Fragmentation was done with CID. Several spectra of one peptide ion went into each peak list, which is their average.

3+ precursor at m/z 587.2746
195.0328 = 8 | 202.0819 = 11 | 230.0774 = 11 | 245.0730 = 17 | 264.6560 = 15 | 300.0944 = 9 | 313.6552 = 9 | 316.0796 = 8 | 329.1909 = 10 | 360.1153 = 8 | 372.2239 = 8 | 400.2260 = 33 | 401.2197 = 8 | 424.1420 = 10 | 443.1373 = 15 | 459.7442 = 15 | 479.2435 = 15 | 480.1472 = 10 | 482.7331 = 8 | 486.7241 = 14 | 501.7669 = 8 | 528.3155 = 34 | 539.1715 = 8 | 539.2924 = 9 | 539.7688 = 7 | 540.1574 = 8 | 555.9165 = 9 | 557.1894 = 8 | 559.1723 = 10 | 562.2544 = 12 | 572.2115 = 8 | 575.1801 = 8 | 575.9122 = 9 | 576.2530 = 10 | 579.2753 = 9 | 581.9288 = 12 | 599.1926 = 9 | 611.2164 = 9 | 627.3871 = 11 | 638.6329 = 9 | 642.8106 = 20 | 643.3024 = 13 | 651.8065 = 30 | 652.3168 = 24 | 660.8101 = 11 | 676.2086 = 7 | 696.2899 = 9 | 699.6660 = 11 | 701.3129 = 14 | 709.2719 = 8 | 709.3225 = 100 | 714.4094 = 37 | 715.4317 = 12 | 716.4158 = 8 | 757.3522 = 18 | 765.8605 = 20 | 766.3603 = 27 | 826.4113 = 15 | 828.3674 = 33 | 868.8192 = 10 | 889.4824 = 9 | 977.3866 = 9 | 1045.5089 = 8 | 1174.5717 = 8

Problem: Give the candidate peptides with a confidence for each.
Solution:
1) NDIDEESNESVKPQR - almost certain

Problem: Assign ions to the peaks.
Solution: y3 = 400.2260, y4 = 528.3155, y4++ = 264.6560, y5 = 627.3871, y6 = 714.4094, y8++ = 479.2435, y11++ = 651.8065, y12++ = 709.3225, y13++ = 765.8605, b2 = 230.0774, y7-NH3 = 826.4113, y11-H2O++ = 642.8106, y11-NH3++ = 643.3024, y13-NH3++ = 757.3522, a2 = 202.0819, internal-DE = 245.0730, y11++ iso1 = 652.3168, y13++ iso1 = 766.3603